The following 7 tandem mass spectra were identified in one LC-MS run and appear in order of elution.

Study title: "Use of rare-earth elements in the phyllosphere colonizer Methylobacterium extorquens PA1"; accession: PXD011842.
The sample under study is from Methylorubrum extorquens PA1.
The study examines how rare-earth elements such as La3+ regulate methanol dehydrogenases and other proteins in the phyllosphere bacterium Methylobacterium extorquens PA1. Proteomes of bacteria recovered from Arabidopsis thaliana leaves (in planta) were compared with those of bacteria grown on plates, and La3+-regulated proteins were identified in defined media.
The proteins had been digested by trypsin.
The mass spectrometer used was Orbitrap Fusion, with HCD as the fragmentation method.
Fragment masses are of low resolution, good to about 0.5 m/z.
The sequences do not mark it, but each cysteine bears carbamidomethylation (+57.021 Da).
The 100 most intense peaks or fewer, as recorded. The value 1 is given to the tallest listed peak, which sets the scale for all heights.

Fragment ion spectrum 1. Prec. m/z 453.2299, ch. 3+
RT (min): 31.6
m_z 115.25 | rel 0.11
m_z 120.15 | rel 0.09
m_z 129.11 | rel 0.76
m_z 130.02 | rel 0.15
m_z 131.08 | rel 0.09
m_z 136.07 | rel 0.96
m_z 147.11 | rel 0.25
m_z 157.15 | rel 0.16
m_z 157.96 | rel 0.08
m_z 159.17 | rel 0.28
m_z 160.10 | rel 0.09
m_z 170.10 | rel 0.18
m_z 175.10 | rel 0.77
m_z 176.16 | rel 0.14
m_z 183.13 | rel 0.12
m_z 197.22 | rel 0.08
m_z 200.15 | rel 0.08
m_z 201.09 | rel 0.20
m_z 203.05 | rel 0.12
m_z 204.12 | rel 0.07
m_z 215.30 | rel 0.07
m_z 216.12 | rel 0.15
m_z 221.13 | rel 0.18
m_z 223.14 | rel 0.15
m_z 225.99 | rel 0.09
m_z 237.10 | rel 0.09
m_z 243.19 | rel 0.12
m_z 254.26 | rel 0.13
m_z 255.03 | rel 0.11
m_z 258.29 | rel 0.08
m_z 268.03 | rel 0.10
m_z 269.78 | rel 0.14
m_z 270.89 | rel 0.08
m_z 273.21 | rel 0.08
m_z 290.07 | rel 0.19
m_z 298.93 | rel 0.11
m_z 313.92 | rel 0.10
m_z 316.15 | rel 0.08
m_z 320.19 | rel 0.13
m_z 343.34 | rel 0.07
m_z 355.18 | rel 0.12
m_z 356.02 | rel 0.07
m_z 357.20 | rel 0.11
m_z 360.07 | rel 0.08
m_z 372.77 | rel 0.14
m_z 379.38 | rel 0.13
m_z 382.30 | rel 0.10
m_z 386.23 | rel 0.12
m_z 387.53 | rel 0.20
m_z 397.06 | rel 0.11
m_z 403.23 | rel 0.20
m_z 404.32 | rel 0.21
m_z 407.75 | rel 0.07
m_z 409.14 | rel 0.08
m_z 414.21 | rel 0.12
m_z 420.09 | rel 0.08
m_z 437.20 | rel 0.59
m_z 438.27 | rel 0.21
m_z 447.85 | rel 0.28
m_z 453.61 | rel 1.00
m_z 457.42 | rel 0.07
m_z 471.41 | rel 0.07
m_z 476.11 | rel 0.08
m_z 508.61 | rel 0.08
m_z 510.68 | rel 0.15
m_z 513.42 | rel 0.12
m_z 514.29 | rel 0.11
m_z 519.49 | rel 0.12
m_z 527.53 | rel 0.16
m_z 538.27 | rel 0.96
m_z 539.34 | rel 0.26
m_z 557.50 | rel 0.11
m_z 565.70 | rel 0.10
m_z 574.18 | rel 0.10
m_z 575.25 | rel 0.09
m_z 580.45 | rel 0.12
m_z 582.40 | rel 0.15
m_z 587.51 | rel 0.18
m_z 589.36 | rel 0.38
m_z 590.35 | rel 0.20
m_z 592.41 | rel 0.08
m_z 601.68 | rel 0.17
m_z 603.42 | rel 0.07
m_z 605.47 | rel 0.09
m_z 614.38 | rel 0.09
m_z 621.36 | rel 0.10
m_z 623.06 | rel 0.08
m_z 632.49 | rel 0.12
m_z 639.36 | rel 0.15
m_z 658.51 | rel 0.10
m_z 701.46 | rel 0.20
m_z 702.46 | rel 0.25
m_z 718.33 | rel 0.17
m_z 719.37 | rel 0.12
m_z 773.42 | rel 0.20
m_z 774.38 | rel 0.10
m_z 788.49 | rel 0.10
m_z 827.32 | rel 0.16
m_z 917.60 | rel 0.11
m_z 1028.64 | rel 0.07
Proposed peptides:
1. SSKPIGSYTFDR, 99%
Interpreted peaks: imm F (120.15) | imm Y (136.07) | a2 (147.11) | y1-H2O or b2-H2O (157.15) | y1 or b2 (175.10) | y2 (290.07) | y3 (437.20) | y3 13C (438.27) | y4 (538.27) | y4 13C (539.34) | y10 2+ or b11 2+ (592.41) | b7-H2O (639.36) | y5 (701.46)

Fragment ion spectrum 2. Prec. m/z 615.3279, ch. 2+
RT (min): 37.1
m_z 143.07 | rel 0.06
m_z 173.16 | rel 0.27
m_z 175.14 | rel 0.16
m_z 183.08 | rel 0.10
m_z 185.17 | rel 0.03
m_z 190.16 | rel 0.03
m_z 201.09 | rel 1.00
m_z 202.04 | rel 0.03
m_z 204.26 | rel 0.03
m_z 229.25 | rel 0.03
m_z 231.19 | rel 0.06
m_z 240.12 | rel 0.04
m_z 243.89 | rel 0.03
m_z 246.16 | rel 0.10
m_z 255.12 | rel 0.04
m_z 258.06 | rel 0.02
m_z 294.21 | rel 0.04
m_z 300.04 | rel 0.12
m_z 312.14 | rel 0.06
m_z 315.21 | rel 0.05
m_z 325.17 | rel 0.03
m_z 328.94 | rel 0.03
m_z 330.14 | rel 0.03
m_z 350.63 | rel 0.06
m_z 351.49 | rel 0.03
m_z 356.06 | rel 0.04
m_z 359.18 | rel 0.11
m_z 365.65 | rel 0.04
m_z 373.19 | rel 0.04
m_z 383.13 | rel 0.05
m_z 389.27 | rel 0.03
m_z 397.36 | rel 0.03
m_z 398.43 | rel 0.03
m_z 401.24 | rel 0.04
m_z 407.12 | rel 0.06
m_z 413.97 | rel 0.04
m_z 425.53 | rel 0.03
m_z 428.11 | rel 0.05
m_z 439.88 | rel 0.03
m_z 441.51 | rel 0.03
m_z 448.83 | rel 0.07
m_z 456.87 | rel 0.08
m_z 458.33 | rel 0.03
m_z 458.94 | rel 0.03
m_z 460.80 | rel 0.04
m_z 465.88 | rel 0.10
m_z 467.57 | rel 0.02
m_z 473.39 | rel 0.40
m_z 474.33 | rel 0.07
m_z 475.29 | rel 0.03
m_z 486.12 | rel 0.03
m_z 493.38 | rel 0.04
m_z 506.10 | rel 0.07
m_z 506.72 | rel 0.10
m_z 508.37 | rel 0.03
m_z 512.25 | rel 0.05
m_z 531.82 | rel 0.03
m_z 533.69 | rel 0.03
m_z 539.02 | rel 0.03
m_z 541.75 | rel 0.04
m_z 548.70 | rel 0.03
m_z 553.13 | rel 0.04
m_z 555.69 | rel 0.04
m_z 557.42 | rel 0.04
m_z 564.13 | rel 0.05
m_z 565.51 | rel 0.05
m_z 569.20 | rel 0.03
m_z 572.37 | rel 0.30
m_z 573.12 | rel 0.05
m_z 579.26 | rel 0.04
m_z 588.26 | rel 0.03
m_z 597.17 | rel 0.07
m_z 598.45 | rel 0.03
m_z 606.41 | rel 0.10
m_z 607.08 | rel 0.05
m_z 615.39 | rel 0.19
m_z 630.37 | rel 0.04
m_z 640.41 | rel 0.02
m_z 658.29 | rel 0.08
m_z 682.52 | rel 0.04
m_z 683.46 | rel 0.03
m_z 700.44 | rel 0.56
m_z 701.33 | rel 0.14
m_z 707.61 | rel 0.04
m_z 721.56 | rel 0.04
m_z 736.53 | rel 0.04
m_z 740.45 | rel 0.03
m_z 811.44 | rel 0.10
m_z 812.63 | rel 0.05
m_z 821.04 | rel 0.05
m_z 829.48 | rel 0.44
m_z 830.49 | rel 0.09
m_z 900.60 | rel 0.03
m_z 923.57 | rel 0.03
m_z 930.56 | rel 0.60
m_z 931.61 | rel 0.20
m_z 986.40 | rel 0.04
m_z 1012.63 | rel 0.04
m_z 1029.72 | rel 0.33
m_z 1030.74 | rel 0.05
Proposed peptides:
1. AEVTEQVNLAR, 99%
Interpreted peaks: a2 (173.16) | y1 (175.14) | b2-H2O (183.08) | b2 (201.09) | y2 (246.16) | b3 (300.04) | y3 (359.18) | a4 (373.19) | b4-H2O (383.13) | b4 (401.24) | y8 2+ (465.88) | y4 (473.39) | y4 13C (474.33) | b5-H2O (512.25) | y5 (572.37) | precursor-H2O 2+ (606.41) | b6-H2O (640.41) | b6 (658.29) | y6 (700.44) | y6 13C (701.33) | b7-NH3 (740.45) | y7-H2O (811.44) | y7-H2O 13C (812.63) | y7 (829.48) | y7 13C (830.49) | y8 (930.56) | y8 13C (931.61) | y9 (1029.72) | y9 13C (1030.74)

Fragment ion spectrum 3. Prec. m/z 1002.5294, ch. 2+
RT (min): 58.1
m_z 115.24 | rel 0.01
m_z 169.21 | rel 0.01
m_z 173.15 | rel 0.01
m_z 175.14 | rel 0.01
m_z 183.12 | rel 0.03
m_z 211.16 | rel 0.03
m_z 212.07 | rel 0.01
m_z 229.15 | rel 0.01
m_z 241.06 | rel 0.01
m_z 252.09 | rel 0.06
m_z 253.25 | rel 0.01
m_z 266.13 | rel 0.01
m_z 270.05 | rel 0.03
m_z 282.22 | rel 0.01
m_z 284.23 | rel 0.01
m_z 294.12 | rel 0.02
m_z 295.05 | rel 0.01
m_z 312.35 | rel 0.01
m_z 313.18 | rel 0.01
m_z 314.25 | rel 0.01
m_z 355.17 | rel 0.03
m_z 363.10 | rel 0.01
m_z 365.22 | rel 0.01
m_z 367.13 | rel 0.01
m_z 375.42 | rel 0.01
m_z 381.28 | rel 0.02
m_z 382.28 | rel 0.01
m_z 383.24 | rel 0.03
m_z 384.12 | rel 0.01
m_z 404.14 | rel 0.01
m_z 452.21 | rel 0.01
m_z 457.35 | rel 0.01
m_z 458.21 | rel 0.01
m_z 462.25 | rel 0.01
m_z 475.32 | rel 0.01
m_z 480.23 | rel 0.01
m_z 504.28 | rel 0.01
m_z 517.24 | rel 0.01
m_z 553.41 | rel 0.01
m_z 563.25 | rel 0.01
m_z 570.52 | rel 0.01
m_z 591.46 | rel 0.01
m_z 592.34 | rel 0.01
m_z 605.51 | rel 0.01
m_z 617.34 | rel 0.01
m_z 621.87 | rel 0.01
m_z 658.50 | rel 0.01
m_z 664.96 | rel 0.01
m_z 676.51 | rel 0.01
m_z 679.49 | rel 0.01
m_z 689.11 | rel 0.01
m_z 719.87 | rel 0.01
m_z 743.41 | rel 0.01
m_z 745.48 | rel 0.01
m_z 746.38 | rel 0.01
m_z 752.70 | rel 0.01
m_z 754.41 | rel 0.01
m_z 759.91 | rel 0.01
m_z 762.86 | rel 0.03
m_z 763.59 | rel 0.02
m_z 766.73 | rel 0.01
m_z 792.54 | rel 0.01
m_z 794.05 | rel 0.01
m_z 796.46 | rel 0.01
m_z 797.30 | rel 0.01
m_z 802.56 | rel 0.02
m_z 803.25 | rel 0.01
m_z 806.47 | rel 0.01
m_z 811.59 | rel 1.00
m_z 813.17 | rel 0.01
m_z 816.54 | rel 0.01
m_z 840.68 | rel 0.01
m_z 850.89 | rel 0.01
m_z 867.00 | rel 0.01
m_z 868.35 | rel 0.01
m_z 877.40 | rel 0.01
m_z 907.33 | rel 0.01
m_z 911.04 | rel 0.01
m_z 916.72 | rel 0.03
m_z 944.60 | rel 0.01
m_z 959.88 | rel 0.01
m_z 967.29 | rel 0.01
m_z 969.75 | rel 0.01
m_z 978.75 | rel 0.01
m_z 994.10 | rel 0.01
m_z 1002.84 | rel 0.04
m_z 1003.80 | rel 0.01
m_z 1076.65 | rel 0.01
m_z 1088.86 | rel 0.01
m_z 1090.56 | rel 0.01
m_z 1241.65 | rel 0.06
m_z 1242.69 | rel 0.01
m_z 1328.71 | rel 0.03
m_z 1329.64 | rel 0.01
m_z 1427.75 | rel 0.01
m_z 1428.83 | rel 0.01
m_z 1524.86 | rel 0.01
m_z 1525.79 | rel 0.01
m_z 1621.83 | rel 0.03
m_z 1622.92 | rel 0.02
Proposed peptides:
1. ATPLPPVSPAEQAQAAASAAR, 90%
Interpreted peaks: b3-H2O (252.09) | b3 (270.05) | a4 (355.17) | b4 (383.24) | b4 13C (384.12) | y16 2+ (762.86) | y17-H2O 2+ (802.56) | y17 2+ (811.59) | y19 2+ (916.72) | y14 (1328.71) | y14 13C (1329.64) | y17 (1621.83) | y17 13C (1622.92)

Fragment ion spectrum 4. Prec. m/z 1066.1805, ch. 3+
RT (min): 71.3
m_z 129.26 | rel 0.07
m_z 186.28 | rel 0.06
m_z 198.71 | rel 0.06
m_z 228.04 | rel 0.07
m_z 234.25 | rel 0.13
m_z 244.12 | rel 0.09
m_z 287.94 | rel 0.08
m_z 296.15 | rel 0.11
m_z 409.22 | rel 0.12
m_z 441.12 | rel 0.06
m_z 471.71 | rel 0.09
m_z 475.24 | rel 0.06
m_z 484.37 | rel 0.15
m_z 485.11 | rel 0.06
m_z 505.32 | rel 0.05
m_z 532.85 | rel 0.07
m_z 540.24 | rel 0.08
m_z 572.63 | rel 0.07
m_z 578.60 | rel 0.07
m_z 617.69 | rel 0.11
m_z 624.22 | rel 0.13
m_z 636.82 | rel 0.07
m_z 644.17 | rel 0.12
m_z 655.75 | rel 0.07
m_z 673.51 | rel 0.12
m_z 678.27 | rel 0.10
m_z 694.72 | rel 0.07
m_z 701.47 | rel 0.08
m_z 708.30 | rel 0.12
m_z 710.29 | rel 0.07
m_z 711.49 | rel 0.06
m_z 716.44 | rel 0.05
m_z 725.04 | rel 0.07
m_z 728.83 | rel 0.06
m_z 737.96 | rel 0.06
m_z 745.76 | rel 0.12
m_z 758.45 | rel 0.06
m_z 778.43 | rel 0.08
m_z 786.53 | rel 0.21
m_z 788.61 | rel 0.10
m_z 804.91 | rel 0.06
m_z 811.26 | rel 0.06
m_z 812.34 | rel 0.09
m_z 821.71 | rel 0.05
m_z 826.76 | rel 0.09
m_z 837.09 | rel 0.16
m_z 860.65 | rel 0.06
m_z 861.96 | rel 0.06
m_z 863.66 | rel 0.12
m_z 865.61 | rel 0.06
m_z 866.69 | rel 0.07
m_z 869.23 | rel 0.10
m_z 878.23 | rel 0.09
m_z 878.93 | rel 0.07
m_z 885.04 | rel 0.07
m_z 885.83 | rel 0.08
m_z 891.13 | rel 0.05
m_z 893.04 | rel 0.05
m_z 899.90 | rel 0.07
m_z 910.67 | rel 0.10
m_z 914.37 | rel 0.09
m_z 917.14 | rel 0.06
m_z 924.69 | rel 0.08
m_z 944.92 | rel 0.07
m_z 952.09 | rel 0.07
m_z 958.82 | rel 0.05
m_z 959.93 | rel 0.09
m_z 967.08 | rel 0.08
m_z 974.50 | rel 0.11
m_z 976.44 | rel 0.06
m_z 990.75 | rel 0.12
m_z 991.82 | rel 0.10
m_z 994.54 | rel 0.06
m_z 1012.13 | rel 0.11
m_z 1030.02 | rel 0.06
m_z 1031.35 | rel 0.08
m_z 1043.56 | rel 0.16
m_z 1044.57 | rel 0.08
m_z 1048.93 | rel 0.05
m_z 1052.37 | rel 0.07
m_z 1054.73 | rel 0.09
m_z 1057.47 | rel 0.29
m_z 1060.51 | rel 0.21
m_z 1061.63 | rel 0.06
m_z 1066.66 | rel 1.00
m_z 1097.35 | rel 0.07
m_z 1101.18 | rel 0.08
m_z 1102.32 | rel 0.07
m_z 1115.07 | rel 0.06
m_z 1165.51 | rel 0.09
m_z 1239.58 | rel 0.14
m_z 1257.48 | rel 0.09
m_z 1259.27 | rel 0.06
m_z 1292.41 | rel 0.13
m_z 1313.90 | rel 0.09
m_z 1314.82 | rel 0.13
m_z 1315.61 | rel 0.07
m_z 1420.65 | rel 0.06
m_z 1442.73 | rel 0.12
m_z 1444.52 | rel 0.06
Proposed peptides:
1. ASHLTYLGDAEIGAGANIGAGTITCNYDGVSK, 99%
Interpreted peaks: y1-H2O (129.26) | y2 (234.25) | b3 (296.15) | b4 (409.22) | y5 (505.32) | b6 (673.51) | y15 2+ (778.43) | b7 (786.53) | b17 2+ (821.71) | b18 2+ (878.23) | y18 2+ (899.90) | y9 (1043.56) | y9 13C (1044.57) | precursor-H2O 3+ (1060.51) | y11 (1257.48) | y12 (1314.82) | y14 (1442.73)

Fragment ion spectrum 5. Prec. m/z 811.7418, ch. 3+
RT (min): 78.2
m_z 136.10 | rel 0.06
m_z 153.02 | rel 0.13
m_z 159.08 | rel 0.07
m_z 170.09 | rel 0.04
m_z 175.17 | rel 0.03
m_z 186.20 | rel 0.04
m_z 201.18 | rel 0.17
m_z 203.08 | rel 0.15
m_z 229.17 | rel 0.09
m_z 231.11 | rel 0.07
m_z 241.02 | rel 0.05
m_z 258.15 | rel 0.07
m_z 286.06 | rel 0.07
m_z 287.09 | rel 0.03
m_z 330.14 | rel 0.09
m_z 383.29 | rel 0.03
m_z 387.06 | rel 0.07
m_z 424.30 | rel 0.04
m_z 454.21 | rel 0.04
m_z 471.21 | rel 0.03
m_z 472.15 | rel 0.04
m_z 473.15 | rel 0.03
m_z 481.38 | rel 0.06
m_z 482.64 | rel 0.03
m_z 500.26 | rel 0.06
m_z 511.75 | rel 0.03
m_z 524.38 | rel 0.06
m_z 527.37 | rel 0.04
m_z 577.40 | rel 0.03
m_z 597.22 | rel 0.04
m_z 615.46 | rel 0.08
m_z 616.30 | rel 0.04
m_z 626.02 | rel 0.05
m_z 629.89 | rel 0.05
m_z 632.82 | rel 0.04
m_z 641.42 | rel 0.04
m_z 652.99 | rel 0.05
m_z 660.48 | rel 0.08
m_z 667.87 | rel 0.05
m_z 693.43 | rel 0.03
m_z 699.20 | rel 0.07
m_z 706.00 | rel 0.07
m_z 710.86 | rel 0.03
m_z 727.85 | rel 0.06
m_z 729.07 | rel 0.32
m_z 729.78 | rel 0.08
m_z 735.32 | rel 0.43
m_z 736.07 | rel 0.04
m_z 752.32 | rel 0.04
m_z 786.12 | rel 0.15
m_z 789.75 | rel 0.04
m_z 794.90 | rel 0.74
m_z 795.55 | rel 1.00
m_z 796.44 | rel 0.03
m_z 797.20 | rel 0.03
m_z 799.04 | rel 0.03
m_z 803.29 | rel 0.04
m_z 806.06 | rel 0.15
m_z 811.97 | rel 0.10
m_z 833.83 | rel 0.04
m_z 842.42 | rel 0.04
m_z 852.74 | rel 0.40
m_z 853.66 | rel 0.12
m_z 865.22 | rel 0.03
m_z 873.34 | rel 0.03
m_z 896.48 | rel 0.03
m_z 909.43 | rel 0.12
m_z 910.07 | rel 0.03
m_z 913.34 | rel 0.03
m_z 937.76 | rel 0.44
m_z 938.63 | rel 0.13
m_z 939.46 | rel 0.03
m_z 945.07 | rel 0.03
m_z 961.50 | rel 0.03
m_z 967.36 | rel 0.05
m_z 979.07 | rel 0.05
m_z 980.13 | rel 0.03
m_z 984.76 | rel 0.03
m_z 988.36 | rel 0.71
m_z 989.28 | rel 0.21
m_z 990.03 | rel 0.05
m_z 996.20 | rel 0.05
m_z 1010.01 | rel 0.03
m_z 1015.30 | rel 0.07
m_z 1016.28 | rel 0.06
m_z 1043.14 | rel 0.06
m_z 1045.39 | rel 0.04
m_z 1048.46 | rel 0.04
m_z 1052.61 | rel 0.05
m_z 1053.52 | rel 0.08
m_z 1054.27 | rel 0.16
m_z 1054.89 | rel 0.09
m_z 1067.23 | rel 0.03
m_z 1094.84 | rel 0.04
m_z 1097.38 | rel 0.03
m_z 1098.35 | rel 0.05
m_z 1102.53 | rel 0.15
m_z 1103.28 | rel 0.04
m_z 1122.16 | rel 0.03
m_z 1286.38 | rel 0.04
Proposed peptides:
1. TEPMTGIDPATQTELEAAVFRR, 99%
Interpreted peaks: y1 (175.17) | a2 (203.08) | b2 (231.11) | y4 (577.40) | y11 2+ (660.48) | y12 2+ (710.86) | y20 3+ (735.32) | y14-H2O 2+ (786.12) | y14 2+ (794.90) | precursor-H2O 3+ (806.06) | y15 2+ (852.74) | y16 2+ (909.43) | y17 2+ (937.76) | y8 (961.50) | y18 2+ (988.36) | y19 2+ (1053.52) | y20 2+ (1102.53)

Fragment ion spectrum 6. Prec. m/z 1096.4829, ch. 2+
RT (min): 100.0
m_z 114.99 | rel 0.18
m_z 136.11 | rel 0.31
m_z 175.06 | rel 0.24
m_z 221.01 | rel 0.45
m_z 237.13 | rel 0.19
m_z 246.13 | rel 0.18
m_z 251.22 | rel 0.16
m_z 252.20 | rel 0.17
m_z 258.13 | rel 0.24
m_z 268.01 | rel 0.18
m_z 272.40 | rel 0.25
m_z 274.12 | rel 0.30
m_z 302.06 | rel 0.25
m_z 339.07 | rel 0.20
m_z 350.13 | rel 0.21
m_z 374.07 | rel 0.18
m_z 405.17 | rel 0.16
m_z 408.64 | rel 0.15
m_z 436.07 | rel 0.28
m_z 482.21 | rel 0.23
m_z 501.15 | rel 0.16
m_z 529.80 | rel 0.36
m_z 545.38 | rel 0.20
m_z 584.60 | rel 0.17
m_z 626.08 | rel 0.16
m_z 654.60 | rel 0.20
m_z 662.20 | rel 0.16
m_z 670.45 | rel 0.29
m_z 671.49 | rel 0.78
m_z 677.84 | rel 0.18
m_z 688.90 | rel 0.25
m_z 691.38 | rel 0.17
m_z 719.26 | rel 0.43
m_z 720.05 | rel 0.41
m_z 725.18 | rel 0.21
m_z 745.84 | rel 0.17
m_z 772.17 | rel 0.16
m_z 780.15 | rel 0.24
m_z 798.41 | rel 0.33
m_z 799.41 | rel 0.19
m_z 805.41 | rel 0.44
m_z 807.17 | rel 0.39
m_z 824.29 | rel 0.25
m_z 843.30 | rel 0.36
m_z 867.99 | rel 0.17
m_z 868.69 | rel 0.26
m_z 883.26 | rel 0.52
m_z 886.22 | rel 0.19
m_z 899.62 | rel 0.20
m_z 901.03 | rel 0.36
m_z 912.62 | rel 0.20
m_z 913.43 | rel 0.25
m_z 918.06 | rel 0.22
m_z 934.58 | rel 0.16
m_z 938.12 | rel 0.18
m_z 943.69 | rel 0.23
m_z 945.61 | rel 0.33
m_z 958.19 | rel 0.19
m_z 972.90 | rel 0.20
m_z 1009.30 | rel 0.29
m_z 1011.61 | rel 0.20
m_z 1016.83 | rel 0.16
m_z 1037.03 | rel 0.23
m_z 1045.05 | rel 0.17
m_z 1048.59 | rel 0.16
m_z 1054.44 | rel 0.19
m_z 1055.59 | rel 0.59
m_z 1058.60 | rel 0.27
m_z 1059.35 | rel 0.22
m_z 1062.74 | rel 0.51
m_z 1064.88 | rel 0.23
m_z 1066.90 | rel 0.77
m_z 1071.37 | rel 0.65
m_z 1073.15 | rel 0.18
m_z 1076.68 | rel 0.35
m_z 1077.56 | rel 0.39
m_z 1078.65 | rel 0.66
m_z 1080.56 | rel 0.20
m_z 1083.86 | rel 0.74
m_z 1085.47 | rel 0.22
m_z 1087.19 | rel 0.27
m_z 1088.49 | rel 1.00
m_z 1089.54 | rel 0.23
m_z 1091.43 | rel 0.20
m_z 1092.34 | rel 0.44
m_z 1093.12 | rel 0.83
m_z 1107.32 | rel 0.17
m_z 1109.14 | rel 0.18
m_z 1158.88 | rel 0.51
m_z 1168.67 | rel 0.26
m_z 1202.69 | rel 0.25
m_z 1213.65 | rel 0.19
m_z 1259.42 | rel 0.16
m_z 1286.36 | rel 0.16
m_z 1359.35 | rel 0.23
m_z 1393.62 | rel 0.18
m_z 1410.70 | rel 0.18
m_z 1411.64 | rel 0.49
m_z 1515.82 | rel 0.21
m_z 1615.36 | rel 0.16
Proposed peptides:
1. YGEMSTLGNYMFQSFNFR, 90%
Interpreted peaks: y1 (175.06) | b2 (221.01) | b3 (350.13) | y3 (436.07) | y5 (670.45) | y6 (798.41) | y6 13C (799.41) | y7 (945.61) | y8-H2O (1058.60) | y8 (1076.68) | y11 (1410.70)

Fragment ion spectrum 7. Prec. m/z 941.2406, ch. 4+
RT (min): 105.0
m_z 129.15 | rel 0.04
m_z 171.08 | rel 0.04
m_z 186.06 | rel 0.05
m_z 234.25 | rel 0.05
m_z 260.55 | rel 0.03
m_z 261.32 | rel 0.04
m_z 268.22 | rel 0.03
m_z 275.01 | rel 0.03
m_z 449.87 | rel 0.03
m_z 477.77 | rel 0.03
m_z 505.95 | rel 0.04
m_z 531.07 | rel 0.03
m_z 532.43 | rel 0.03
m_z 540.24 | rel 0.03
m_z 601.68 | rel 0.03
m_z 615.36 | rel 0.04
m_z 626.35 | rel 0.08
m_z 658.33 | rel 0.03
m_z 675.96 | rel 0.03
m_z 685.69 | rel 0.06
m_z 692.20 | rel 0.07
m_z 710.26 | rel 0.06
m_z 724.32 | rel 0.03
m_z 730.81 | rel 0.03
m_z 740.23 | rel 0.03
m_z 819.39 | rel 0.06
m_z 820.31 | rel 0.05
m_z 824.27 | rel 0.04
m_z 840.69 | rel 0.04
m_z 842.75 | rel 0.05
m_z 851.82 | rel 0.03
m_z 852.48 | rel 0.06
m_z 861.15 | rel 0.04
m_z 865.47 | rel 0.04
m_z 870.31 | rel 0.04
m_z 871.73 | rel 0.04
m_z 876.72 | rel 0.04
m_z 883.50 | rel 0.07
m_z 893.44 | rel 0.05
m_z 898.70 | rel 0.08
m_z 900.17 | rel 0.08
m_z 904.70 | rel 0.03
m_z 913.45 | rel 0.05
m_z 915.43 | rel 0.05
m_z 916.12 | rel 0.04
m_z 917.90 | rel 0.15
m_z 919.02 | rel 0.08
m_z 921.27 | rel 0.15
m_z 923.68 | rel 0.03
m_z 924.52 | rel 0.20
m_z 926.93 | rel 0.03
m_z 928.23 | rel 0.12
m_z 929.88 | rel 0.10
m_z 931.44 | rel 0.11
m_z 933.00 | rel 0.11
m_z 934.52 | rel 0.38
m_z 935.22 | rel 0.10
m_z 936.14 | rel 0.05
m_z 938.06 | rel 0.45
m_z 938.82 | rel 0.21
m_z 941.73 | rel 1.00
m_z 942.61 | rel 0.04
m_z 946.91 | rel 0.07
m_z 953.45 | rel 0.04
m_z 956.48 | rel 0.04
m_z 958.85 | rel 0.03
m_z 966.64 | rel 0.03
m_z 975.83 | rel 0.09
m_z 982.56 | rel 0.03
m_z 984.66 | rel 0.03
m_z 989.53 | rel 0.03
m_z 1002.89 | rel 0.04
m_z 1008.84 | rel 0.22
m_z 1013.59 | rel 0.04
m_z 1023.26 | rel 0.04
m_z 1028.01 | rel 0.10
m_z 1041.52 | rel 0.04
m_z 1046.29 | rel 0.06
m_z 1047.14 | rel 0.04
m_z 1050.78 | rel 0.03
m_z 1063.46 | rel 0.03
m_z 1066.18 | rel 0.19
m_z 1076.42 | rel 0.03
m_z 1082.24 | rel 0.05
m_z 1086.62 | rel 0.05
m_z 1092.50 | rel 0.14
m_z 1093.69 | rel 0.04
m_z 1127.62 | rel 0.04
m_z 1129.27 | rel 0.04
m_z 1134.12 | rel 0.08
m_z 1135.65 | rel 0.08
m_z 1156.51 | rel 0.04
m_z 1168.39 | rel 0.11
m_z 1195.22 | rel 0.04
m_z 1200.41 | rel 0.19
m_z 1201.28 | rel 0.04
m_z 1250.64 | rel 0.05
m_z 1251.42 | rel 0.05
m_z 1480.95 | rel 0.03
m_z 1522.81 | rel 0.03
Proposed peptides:
1. IFVEHLGEAIFRDDLDNSVLDLGDLLTHEGPALK, 90%
Interpreted peaks: y1-H2O (129.15) | b2 (261.32) | b5 (626.35) | y8 (852.48) | y28 3+ (1008.84) | y29 3+ (1046.29) | b32 3+ or y32 3+ (1168.39) | b21 2+ (1200.41) | y12 (1250.64)